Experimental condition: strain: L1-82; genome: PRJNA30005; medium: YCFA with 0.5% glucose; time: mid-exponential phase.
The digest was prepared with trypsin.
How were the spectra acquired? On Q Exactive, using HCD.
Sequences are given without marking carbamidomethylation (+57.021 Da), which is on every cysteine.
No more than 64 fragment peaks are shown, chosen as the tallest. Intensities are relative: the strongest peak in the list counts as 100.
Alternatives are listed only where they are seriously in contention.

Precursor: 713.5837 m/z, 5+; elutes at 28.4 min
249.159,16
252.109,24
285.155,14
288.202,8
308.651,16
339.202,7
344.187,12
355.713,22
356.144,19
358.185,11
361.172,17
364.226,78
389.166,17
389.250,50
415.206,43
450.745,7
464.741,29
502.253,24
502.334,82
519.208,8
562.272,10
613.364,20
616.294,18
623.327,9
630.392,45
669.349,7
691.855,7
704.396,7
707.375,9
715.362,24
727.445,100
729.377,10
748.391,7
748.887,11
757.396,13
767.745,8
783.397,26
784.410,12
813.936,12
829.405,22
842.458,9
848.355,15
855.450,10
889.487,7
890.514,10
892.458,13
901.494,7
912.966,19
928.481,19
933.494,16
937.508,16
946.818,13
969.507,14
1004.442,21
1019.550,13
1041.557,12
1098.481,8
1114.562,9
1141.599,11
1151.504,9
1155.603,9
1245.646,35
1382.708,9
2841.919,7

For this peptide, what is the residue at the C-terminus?
Arginine, R.

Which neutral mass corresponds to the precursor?
3562.882 Da, calculated as (m/z − 1.00728) × 5.

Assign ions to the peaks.
y_2 +IR (288.202), y_3 +T (389.250), y_4 +L (502.334), y_5 +Q (630.392), y_6 +P (727.445), y_6 2+ (364.226), y_7 +Y (890.514), y_8 +E (1019.550), y_10 +PE (1245.646), y_10 2+ (623.327), y_11 +H (1382.708), y_11 2+ (691.855), y_14 2+ +AQK (855.450), y_15 2+ +D (912.966), y_16 2+ +L (969.507), b_3 +GGH (252.109), b_4 +H (389.166), b_5 +L (502.253), b_6 +N (616.294), b_6 2+ (308.651), b_7 +V (715.362), b_7 2+ (358.185), b_8 +N (829.405), b_8 2+ (415.206), b_9 +V (928.481), b_9 2+ (464.741), b_10 +L (1041.557), b_11 +N (1155.603), b_14 2+ +KET (757.396), b_15 2+ +L (813.936), y_5-NH3 (613.364), y_6-NH3 2+ (355.713), b_14-H2O 2+ (748.391), b_14-NH3 2+ (748.887), a_4 (361.172), internal PQL (339.202), internal PEE (356.144), internal PEEY (519.208)

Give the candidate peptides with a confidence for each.
GGHHLNVNVLNKETLLDAQKHPEEYPQLTIR
ID confidence: 99%

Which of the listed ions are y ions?
y2, y3, y4, y5, y6, y7, y8, y10, y11, y14, y15 and y16.

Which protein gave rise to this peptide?
Formate acetyltransferase (pflB, C7G8N9), residues 705 to 735.